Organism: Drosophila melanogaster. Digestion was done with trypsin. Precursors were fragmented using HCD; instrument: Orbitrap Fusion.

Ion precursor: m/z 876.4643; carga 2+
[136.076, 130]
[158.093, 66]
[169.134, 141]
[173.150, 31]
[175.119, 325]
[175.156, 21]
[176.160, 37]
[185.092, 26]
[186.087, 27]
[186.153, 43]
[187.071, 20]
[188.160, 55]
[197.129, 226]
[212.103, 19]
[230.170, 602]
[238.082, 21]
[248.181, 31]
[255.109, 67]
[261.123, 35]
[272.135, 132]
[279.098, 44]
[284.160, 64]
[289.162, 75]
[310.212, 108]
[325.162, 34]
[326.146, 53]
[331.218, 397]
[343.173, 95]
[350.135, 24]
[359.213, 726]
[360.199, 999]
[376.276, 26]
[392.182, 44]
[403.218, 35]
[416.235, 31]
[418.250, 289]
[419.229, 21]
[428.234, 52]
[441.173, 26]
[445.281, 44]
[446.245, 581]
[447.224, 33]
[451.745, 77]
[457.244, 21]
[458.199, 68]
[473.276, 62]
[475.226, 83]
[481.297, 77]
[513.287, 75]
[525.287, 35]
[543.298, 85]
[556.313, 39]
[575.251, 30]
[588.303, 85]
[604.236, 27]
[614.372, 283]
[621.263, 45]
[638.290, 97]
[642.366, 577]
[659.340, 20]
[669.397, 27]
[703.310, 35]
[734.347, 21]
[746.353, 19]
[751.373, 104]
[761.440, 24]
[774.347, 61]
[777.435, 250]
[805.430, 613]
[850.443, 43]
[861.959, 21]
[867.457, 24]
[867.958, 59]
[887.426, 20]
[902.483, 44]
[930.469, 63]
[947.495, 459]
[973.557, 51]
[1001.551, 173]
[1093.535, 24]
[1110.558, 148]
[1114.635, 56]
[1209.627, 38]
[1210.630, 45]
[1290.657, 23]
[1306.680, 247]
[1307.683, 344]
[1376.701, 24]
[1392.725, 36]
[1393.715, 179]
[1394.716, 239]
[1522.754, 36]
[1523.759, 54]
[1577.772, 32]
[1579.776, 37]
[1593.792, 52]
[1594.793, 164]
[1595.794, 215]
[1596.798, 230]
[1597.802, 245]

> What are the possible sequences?
1) (+229.16)-ESPVYPVIYDANR, firm

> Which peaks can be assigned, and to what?
m/z 136.076: immonium Y
m/z 158.093: y1-NH3
m/z 169.134: internal-PV-CO
m/z 175.119: y1
m/z 185.092: internal-SP
m/z 186.087: internal-AN
m/z 187.071: internal-DA
m/z 197.129: internal-PV
m/z 230.170: tag ion
m/z 261.123: internal-YP
m/z 272.135: y2-NH3
m/z 279.098: internal-YD
m/z 284.160: internal-SPV
m/z 289.162: y2
m/z 310.212: internal-PVI
m/z 331.218: a1
m/z 343.173: y3-NH3
m/z 350.135: internal-YDA
m/z 359.213: b1
m/z 360.199: y3
m/z 392.182: internal-IYD
m/z 418.250: a2
m/z 428.234: b2-H2O
m/z 446.245: b2
m/z 447.224: internal-SPVY
m/z 457.244: internal-PVYP
m/z 458.199: y4-NH3
m/z 473.276: internal-YPVI
m/z 475.226: y4
m/z 525.287: b3-H2O
m/z 543.298: b3
m/z 556.313: internal-PVYPV
m/z 588.303: internal-PVIYD
m/z 614.372: a4
m/z 621.263: y5-NH3
m/z 638.290: y5
m/z 642.366: b4
m/z 659.340: internal-PVIYDA
m/z 669.397: internal-PVYPVI
m/z 734.347: y6-NH3
m/z 751.373: y6
m/z 777.435: a5
m/z 805.430: b5
m/z 850.443: y7
m/z 867.457: precursor-H2O²⁺
m/z 902.483: b6
m/z 930.469: y8-NH3
m/z 947.495: y8
m/z 973.557: a7
m/z 1001.551: b7
m/z 1093.535: y9-NH3
m/z 1110.558: y9
m/z 1114.635: b8
m/z 1209.627: y10
m/z 1210.630: y10 isotope
m/z 1306.680: y11
m/z 1307.683: y11 isotope
m/z 1392.725: b10
m/z 1393.715: y12
m/z 1394.716: y12 isotope

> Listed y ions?
y1, y2, y3, y4, y5, y6, y7, y8, y9, y10, y11 and y12.